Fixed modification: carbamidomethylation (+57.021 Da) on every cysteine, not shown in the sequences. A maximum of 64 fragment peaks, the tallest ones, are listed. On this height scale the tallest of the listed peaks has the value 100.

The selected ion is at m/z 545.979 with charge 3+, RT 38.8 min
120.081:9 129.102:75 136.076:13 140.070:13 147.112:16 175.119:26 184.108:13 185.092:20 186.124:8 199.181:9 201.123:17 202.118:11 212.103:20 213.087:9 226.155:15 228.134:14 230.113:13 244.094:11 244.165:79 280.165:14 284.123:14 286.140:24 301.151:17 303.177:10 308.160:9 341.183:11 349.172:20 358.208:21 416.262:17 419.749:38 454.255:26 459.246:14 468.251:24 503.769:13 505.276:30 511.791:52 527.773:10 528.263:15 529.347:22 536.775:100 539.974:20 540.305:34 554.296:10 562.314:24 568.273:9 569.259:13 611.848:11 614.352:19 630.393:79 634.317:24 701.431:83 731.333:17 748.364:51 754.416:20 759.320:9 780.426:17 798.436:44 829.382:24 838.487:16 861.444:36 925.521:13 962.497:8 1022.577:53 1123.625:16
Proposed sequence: KGDIVTPSHATLLQR, probability 99%
Molecular formula: C71H122N22O22; Theoretical neutral mass: 1634.9104 Da; Backbone bonds with an ion: 14 of 14; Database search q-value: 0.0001
Annotation:
* 175.119 = y1
* 185.092 = internal PS
* 186.124 = b2
* 201.123 = internal VT
* 284.123 = b3-NH3
* 286.140 = internal GDI
* 301.151 = b3
* 303.177 = y2
* 416.262 = y3
* 419.749 = y7++
* 454.255 = y8-H2O++
* 459.246 = b9-H2O++
* 468.251 = b9++
* 503.769 = b10++
* 511.791 = y9++
* 529.347 = y4
* 539.974 = parent-H2O+++
* 540.305 = parent-NH3+++
* 554.296 = b11++
* 562.314 = y10++
* 611.848 = y11++
* 614.352 = b6
* 630.393 = y5
* 701.431 = y6
* 754.416 = y14++
* 780.426 = b8-H2O
* 798.436 = b8
* 838.487 = y7
* 925.521 = y8
* 1022.577 = y9
* 1123.625 = y10

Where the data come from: The sample analysed here came from Giardia lamblia ATCC 50803. Recorded for this sample: material: trophozoite cells; medium: TYI-S-33; strain: WB-C6; genotype: parental, metronidazole sensitive. Peptides were generated by digestion with trypsin. MS instrument: Q Exactive Plus | fragmentation: HCD.